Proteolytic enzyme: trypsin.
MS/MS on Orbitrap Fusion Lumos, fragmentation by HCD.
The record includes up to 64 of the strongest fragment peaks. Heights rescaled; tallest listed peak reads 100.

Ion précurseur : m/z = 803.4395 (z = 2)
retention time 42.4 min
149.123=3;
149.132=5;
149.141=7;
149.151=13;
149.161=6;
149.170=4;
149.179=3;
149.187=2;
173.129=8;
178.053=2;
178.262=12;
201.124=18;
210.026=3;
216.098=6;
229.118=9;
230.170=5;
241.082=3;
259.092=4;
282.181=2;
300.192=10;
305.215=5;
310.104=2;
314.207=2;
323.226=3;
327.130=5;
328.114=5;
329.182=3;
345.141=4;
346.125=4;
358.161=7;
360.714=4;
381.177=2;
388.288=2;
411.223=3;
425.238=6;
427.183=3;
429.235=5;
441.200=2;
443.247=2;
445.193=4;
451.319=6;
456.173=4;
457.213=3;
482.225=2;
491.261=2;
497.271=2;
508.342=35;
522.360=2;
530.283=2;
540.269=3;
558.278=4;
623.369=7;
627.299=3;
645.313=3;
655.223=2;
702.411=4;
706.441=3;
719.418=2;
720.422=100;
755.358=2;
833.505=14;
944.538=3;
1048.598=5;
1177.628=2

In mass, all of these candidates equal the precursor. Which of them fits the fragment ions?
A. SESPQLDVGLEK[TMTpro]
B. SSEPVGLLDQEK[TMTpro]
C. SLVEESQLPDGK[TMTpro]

Result: C, SLVEESQLPDGK[TMTpro]. Totals of matched b and y ions: 1 for A, 1 for B and 11 for C.

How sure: 99%
Interpreted peaks:
mz,ion
720.422,y4
508.342,y2
201.124,b2
833.505,y5
300.192,b3
229.118,VE internal
173.129,a2
623.369,y3
358.161,VEE internal
451.319,y1
216.098,SQ internal
1048.598,y7
305.215,whole tag
429.235,b4
327.130,ESQ-H2O internal
328.114,EES-H2O internal
259.092,EE internal
702.411,y4-H2O
346.125,EES internal
445.193,VEES internal
558.278,b5
345.141,ESQ internal
540.269,b5-H2O
627.299,b6-H2O
411.223,b4-H2O
944.538,y6-NH3
329.182,SQL internal
241.082,EE-H2O internal
645.313,b6
282.181,b3-H2O
530.283,a5
755.358,b7-H2O